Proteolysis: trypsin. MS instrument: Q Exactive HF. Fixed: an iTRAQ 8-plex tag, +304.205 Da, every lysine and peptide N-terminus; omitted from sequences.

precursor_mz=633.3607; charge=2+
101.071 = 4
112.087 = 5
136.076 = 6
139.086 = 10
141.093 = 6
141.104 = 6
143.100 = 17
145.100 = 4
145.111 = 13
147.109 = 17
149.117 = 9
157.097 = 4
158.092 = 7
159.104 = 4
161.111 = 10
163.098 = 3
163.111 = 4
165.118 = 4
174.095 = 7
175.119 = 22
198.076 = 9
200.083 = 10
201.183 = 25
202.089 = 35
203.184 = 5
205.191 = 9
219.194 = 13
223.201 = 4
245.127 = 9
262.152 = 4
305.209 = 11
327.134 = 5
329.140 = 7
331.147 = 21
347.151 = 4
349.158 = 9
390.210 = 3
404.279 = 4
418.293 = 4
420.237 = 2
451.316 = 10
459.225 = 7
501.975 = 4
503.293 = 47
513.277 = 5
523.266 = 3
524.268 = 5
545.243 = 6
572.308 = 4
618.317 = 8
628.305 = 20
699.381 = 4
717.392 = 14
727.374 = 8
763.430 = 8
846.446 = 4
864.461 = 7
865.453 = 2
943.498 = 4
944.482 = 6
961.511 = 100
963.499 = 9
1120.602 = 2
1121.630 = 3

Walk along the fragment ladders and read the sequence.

In neutral form, the 2+ precursor at m/z 633.3607 has a mass of 1264.707 Da.

In the y series, reading runs from the C-terminus and begins at water plus a proton (19.018):
y1 175.119: +156.101 = R
y2 262.152: +87.033 = S
y3 390.210: +128.058 = Q
y4 503.293: +113.083 = L/I
y5 618.317: +115.024 = D
y6 717.392: +99.075 = V
y7 864.461: +147.069 = F
Step from the last y ion to MH+: 401.25 = P with the terminal +304.21

Spectrum assigned to PFVDIQSR (calc. 1264.708 Da). Telling L from I takes more than these masses.

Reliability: 99%
Fragment annotation:
m/z 101.071: Imm-Q
m/z 112.087: Imm-R-NH3
m/z 158.092: y1-NH3
m/z 175.119: y1
m/z 245.127: y2-NH3
m/z 262.152: y2
m/z 390.210: y3
m/z 503.293: y4
m/z 618.317: y5
m/z 699.381: y6-H2O
m/z 717.392: y6
m/z 763.430: b4
m/z 846.446: y7-H2O
m/z 864.461: y7